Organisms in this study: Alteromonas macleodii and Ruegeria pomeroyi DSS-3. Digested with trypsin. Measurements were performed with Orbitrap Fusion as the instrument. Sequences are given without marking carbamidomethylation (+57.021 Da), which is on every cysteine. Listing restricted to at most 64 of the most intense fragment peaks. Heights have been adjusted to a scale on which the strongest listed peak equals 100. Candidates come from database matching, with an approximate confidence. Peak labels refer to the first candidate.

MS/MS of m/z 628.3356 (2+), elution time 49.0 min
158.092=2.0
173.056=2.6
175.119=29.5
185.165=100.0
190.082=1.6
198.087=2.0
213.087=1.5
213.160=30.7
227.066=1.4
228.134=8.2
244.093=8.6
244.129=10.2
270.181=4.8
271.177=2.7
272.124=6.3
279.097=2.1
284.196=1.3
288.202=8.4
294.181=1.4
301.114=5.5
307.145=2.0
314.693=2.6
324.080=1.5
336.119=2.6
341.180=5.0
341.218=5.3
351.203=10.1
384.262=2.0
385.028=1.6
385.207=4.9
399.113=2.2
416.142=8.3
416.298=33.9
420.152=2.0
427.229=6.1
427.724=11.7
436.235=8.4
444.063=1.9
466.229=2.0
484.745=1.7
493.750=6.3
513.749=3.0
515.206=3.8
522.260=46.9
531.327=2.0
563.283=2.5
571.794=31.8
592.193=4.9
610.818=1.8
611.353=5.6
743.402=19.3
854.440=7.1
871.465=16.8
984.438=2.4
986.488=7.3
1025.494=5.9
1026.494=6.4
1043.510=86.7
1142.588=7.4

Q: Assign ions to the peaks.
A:
| m/z | ion |
|---|---|
| 175.119 | y1 |
| 288.202 | y2 |
| 416.298 | y3 |
| 531.327 | y4 |
| 314.693 | y5²⁺ |
| 743.402 | y6 |
| 871.465 | y7 |
| 436.235 | y7²⁺ |
| 986.488 | y8 |
| 493.750 | y8²⁺ |
| 1043.510 | y9 |
| 522.260 | y9²⁺ |
| 1142.588 | y10 |
| 571.794 | y10²⁺ |
| 213.160 | b2 |
| 270.181 | b3 |
| 385.207 | b4 |
| 158.092 | y1-NH3 |
| 271.177 | y2-NH3 |
| 611.353 | y5-NH3 |
| 854.440 | y7-NH3 |
| 427.229 | y7-H2O²⁺ |
| 427.724 | y7-NH3²⁺ |
| 1025.494 | y9-H2O |
| 1026.494 | y9-NH3 |
| 513.749 | y9-NH3²⁺ |
| 563.283 | y10-NH3²⁺ |
| 185.165 | a2 |
| 173.056 | internal GD |
| 213.087 | internal DP |
| 244.093 | internal DQ |
| 244.129 | internal DK |
| 272.124 | internal VGD |
| 301.114 | internal GDQ |
| 341.180 | internal PDK |
| 416.142 | internal GDQD |

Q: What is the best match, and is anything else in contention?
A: LVGDQDPDKLR
P(correct): 0.99